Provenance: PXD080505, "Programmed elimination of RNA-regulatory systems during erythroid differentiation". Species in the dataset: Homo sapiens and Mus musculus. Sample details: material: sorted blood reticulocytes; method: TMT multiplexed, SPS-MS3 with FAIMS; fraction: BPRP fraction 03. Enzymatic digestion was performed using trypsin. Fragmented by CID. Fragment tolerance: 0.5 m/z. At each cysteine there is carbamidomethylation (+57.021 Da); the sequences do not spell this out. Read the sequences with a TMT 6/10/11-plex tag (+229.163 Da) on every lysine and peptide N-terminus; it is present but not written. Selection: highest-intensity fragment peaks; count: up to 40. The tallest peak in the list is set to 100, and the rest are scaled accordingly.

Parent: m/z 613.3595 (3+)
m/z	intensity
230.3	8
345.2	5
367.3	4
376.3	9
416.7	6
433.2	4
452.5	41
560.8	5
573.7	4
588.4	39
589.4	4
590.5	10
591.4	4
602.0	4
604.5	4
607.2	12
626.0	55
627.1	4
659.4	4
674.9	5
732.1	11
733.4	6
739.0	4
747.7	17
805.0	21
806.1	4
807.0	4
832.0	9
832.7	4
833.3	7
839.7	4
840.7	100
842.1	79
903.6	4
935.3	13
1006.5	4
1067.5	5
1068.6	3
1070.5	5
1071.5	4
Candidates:
1) DQDAFEAVKK - confident, 99%
Calculated monoisotopic mass: 1837.0554 Da; Precursor mass error: +0.7 ppm; Cleavages seen: 7 of 9; Protein match: Structural maintenance of chromosomes protein 2 (Smc2, Q8CG48)
Marked peaks:
* 345.2 = b1
* 367.3 = y2++
* 376.3 = y1
* 416.7 = y3++
* 452.5 = y4++
* 588.4 = b3
* 589.4 = b3 iso1
* 590.5 = y6++
* 626.0 = y7++
* 659.4 = b4
* 732.1 = b9++
* 733.4 = y2
* 747.7 = y9++
* 832.7 = y3
* 903.6 = y4
* 935.3 = b6
* 1006.5 = b7